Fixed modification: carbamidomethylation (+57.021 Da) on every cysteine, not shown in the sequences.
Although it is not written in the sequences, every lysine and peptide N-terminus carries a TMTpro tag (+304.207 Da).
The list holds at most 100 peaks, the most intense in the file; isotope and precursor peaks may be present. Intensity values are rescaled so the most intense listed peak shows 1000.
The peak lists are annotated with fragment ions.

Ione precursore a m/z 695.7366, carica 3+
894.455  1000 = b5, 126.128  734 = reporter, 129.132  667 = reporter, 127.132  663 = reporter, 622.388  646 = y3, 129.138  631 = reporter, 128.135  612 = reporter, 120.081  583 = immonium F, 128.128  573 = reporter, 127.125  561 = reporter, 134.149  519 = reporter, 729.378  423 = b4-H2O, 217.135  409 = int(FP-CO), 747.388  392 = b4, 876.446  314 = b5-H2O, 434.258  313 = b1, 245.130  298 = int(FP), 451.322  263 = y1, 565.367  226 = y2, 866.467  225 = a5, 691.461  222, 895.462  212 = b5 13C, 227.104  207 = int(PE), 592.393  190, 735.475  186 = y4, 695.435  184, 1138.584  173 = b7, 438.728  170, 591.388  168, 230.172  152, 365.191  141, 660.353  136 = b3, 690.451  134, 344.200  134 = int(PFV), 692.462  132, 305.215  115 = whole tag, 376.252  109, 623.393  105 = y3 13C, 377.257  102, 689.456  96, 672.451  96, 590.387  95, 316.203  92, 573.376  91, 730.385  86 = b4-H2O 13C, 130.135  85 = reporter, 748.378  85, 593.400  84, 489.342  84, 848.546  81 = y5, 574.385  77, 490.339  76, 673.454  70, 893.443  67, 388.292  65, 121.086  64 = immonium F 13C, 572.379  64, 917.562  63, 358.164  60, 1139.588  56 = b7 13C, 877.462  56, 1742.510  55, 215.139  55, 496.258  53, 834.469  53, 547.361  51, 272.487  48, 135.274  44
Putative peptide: EPESFPFVILGNK
ID confidence: very strong
Formula: C86[13C]14H155N17[15N]4O26; Precursor mass error: +3.7 ppm; Backbone bonds with an ion: 10 of 12; Order not fixed by the main ion series: P2-E3, P6-F7

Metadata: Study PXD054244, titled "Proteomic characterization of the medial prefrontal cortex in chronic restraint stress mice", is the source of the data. Source organism: Mus musculus. Sample conditions: material: medial prefrontal cortex. Digestion of the proteins employed trypsin. Acquisition was done on Orbitrap Fusion Lumos.